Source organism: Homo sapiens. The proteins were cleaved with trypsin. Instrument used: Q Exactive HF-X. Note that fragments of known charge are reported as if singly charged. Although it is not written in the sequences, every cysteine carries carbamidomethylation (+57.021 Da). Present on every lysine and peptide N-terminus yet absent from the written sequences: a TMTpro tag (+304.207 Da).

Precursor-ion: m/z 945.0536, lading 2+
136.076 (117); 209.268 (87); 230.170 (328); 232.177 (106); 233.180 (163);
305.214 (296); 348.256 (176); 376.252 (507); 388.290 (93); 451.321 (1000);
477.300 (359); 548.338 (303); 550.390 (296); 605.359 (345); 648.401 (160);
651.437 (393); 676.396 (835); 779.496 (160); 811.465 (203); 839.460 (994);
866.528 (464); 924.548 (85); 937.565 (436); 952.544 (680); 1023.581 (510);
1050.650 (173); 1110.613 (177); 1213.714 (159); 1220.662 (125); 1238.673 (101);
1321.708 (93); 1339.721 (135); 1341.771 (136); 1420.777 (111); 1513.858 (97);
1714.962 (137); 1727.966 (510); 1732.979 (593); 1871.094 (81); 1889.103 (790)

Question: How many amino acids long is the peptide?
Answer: 13 residues.

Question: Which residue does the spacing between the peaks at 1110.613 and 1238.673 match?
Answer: The spacing comes out at 128.060. That corresponds to glutamine (Q), residue mass 128.059.

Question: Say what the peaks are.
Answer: y1 = 451.32 | y2 = 550.39 | y3 = 651.44 | y4 = 779.50 | y5 = 866.53 | y6 = 937.57 | y7 = 1050.65 | y8 = 1213.71 | y10 = 1341.77 | y12 = 1513.86 | b1 = 376.25 | b2 = 477.30 | b3 = 548.34 | b4 = 605.36 | b5 = 676.40 | b6 = 839.46 | b7 = 952.54 | b8 = 1023.58 | b9 = 1110.61 | b10 = 1238.67 | b11 = 1339.72 | b10-H2O = 1220.66 | b11-H2O = 1321.71 | b12-H2O = 1420.78 | a1 = 348.26 | a5 = 648.40 | a6 = 811.47 | a7 = 924.55 | prec = 1889.10 | Imm-Y = 136.08 | intact tag = 305.21

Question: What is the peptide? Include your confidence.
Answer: ATAGAYIASQTVK
Confidence: high